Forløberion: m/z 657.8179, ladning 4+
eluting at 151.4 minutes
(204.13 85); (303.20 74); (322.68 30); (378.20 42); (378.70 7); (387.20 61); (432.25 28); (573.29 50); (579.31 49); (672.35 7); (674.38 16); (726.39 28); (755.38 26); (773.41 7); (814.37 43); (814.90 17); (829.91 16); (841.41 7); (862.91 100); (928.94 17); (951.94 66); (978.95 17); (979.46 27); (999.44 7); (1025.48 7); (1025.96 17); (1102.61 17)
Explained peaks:
y2	204.13
y3	303.20
b7-H2O++	378.20
b7++	387.20
y4	432.25
b5	573.29
y5	579.31
b6	672.35
y6	726.39
b7	773.41
y14++	814.37
b15++	829.91
y7	841.41
y15++	862.91
b17++	951.94
y17++	978.95
y17++ M+1	979.46
b18++	1025.48
Proposed sequence: GIQHHVTMPSRDALDEDFFEVGK [85%]; else GIQHHVTMPSRDALEDDFFEVGK [10%]
More than one peptide fits the precursor and some of the fragments.
PTMs: none | Theoretical neutral mass: 2627.2438 Da | Precursor mass error: -0.5 ppm | Share of listed intensity explained: 82% | Bonds covered: 12 of 22 | Species: Pseudomonas putida | Neutral mass: 2627.242 Da | Residues the ladder does not order: G1-H5, S10-D15, G22-K23

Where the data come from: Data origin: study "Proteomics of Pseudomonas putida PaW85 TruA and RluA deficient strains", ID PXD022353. Species: Pseudomonas putida KT2440. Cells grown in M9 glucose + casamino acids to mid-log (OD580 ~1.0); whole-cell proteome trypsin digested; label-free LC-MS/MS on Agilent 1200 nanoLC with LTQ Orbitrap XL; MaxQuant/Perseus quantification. Conditions of this sample: strain: PaW85 (KT2440 isogenic); material: whole cells; genotype: truA deletion; medium: M9 glucose + casamino acids; time: mid-log phase. Peptides were produced with trypsin as the protease. Mass spectrometer used: LTQ Orbitrap XL.